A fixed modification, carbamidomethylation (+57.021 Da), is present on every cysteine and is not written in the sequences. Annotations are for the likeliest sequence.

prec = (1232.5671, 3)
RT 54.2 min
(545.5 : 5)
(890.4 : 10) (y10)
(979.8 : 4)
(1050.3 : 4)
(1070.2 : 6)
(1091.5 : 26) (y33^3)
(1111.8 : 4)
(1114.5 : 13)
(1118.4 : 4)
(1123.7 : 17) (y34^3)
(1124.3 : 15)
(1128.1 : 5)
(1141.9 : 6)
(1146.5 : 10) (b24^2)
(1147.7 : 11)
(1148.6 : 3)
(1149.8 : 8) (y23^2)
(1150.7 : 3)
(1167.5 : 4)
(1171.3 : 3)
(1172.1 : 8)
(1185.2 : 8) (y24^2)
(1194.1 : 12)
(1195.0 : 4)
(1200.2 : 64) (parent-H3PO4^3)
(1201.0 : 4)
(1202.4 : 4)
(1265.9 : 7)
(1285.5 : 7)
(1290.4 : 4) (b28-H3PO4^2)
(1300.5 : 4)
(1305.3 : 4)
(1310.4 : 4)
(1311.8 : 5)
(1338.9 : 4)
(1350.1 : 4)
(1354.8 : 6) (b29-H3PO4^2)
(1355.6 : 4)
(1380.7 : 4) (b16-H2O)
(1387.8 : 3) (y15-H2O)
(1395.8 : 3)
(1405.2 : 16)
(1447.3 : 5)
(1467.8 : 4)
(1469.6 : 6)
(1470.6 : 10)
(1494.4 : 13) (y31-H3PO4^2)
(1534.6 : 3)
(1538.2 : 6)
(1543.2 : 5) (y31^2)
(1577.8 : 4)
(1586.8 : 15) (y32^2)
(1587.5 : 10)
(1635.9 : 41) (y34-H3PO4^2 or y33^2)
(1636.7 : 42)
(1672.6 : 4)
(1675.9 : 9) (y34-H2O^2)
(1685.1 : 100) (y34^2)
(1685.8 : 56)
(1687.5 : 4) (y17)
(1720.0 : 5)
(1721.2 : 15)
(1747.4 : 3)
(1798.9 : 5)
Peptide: GGAAAPVSFLQEAGAAAAQARLS[Phospho]DEEGAEGEGGTGEAGR
Chance of being right: 0.90
Chemical formula: C148H236N47O62P
Mass error: +8.1 ppm
Intensity explained: 49%
Backbone bonds with an ion: 9 of 38
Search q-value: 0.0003
Protein: PNMA family member 6E (Pnma6e, A0A140LIU8)
Taxon: Mus musculus
Precursor neutral mass: 3694.679 Da
Order taken from the database: G1-A5, F9-A15, A17-L22, S23-D24, E25-E29, G30-R39

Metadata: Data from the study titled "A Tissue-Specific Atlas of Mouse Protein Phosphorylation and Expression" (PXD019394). The sample was prepared from Mus musculus. Sample details: run type: fraction series; material: testis; extract: phosphopeptides, SCX-IMAC enrichment; fraction: 6. Enzyme used for proteolysis: trypsin. Instrument = LTQ Orbitrap; fragmentation = CID. Fragments were measured at unit resolution, so match them within 0.5 m/z.